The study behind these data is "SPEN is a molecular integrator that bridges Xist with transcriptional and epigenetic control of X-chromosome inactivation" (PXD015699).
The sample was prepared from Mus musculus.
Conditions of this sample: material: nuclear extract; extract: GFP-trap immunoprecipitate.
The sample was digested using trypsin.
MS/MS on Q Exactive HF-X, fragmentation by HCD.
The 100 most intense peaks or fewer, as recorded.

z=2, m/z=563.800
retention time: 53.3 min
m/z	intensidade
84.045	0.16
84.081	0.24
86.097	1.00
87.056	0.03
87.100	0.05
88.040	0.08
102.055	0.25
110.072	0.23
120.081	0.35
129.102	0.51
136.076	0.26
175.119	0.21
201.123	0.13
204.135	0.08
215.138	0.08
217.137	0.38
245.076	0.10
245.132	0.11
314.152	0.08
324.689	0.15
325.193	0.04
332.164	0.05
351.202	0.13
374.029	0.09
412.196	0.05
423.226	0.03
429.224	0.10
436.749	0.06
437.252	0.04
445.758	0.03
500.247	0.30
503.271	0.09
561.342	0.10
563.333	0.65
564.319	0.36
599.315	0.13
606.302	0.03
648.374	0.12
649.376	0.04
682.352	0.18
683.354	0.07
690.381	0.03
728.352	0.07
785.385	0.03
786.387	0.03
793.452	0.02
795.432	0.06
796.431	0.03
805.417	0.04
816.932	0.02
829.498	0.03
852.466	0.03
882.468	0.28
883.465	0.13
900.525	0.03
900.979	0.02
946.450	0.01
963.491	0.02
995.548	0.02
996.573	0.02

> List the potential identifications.
* MLSISSAYVR - confident, 99%

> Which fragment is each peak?
86.10: imm. L/I, 87.10: imm. L/I 13C, 136.08: imm. Y, 175.12: y1, 217.14: a2, 245.13: b2, 314.15: b3-18, 332.16: b3, 682.35: y6, 683.35: y6 13C, 795.43: y7, 796.43: y7 13C, 882.47: y8, 883.47: y8 13C, 995.55: y9

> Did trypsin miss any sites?
No missed sites.

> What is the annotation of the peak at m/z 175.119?
m/z 175.119 is identified as y1, representing the last residue (R), charge 1+.